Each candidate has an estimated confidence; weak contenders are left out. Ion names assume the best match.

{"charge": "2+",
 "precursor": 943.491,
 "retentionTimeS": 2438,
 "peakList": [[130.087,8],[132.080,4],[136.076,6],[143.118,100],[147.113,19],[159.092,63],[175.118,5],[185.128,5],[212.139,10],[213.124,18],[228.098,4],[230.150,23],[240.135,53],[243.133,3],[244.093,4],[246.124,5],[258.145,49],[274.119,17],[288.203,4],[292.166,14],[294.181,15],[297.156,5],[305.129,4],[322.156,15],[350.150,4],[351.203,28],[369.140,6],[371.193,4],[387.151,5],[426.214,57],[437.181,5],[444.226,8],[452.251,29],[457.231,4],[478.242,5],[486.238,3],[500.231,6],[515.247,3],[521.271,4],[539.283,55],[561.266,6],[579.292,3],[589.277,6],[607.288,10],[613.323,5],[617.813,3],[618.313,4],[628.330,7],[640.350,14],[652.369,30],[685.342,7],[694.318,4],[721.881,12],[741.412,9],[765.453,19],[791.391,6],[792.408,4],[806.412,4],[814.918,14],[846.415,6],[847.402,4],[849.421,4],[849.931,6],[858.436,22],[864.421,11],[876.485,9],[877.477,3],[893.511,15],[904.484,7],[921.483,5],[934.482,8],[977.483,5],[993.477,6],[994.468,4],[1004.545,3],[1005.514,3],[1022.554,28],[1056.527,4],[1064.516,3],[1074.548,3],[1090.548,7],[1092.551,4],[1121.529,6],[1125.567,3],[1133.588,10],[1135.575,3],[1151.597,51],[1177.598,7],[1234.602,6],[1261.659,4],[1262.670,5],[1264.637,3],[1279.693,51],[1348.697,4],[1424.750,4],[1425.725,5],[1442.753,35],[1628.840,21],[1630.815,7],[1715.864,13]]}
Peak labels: a1 = 143.118, W immonium = 159.092, b3-H2O = 426.214, y5 = 539.283, b2-H2O = 240.135, y10 = 1151.597, y11 = 1279.693, b2 = 258.145, y12 = 1442.753, y6 = 652.369, y4 = 452.251, y9 = 1022.554, y3 = 351.203, a2 = 230.150, y14²⁺ = 858.436, y13 = 1628.840, y7 = 765.453, y1 = 147.113, int. SW = 274.119, y2 = 294.181, y8 = 893.511, int. WY-CO = 322.156, y11²⁺ = 640.350, int. YK = 292.166, y13²⁺ = 814.918, y14 = 1715.864, y12²⁺ = 721.881, b6 = 864.421, b4 = 607.288, y10-H2O = 1133.588, y8-NH3 = 876.485, y1-NH3 = 130.087, b3 = 444.226, precursor-H2O²⁺ = 934.482, Y immonium = 136.076, b8 = 1121.529, b6-H2O = 846.415, int. EEQ-H2O = 369.140, b4-H2O = 589.277, b7 = 993.477, b9 = 1234.602, b8²⁺ = 561.266, y14-NH3²⁺ = 849.931, int. SW-CO = 246.124, int. SWY = 437.181, int. EEQ = 387.151, y11-NH3 = 1262.670, y12-NH3 = 1425.725, int. WY = 350.150, y12-H2O = 1424.750, b9²⁺ iso1 = 618.313, y5-H2O = 521.271, b6-NH3 = 847.402, y13-NH3²⁺ = 806.412, int. EQL = 371.193, a4 = 579.292, int. KEEQ = 515.247, y9-H2O = 1004.545, b9²⁺ = 617.813
First choice: (cam)-ISWYKEEQLLSTGFK
Confidence: 85%
Mods: carbamidomethylation on the N-terminus
Elemental formula: C88H132N20O26
Theoretical neutral mass: 1884.9622 Da
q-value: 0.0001
Neutral mass: 1884.967 Da
Stretches of unproven order: none

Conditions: The analysed material came from Sus scrofa domesticus. Decellularized porcine heart extracellular matrix (HEM) hydrogel, used as a scaffold for engineered human cardiac tissues, was profiled by bottom-up proteomics. The design tests reproducibility across production batches from one donor (A#1–A#3) and across different donor hearts (A, B, C). Sample conditions: material: decellularized heart extracellular matrix hydrogel. Proteins were digested with trypsin. Instrument and fragmentation method: Q Exactive HF, HCD.